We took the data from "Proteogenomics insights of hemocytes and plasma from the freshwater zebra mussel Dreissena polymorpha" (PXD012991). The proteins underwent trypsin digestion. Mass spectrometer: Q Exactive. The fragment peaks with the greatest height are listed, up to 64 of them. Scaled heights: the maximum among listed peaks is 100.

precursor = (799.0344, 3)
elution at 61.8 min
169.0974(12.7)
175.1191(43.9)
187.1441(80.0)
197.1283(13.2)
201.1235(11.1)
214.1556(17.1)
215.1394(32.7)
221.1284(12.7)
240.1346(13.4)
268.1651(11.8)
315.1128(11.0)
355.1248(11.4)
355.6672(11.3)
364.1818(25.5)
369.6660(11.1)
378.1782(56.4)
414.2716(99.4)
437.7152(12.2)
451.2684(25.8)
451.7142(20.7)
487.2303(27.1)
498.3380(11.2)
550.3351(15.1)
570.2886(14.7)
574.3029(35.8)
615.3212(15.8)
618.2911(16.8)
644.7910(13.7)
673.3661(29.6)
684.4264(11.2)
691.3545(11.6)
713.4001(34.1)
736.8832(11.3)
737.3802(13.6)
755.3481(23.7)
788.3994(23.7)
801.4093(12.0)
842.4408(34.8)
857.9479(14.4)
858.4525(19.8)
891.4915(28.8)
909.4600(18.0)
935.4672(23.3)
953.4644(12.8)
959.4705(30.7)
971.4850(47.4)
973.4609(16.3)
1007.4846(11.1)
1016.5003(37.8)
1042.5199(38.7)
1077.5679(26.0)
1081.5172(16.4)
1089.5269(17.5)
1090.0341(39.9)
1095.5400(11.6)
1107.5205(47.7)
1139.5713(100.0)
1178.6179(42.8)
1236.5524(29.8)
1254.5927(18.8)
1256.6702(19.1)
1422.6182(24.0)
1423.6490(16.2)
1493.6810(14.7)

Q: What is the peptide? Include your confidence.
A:
1. KM[+15.9949]VNEHFAWEGDFDVC[+57.0215]PGLK 99%

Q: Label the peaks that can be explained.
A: internal-PGL 268.1651 | internal-C[+57.0215]PG 315.1128 | b6-NH3^2+ 369.6660 | b6^2+ 378.1782 | y4 414.2716 | b7^2+ 451.7142 | b8^2+ 487.2303 | y5 574.3029 | b5 618.2911 | b10^2+ 644.7910 | y6 673.3661 | b6-CH4SO 691.3545 | b6 755.3481 | y7 788.3994 | b8-CH4SO 909.4600 | y8 935.4672 | b8 973.4609 | b9-CH4SO 1095.5400 | y10 1107.5205 | y11 1236.5524 | y12 1422.6182 | y13 1493.6810
Probably mixed in: KKQIWSIEQDPAEEYVYIR, charge 3, m/z 799.08; its peaks: y1 175.1191 | y3 451.2684 | b4 498.3380 | y4 550.3351 | y5 713.4001 | y6 842.4408 | y7 971.4850 | y8 1042.5199 | y9 1139.5713 | y10 1254.5927 | b10 1256.6702